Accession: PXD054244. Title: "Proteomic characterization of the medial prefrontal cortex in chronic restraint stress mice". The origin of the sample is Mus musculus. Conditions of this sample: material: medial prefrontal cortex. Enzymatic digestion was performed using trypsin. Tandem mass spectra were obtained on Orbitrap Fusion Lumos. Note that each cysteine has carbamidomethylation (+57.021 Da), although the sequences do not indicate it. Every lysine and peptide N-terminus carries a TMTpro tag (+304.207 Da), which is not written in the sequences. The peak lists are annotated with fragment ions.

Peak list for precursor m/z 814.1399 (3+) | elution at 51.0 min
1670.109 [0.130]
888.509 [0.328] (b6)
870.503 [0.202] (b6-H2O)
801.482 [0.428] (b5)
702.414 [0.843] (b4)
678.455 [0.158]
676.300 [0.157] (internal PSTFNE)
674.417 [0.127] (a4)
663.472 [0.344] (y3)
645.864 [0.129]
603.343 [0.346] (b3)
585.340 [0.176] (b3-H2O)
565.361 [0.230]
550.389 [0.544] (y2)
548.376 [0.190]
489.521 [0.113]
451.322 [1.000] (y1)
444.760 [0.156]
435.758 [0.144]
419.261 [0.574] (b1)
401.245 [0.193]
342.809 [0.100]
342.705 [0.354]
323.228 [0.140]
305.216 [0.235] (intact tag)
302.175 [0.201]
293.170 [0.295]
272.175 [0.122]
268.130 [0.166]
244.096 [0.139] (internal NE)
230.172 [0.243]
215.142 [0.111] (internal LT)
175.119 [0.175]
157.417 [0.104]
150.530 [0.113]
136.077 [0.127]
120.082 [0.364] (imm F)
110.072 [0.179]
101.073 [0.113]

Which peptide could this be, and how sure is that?
NPSVVSLTPSTFNELVK
Assignment confidence: near certain, 99%
Close rivals: none in contention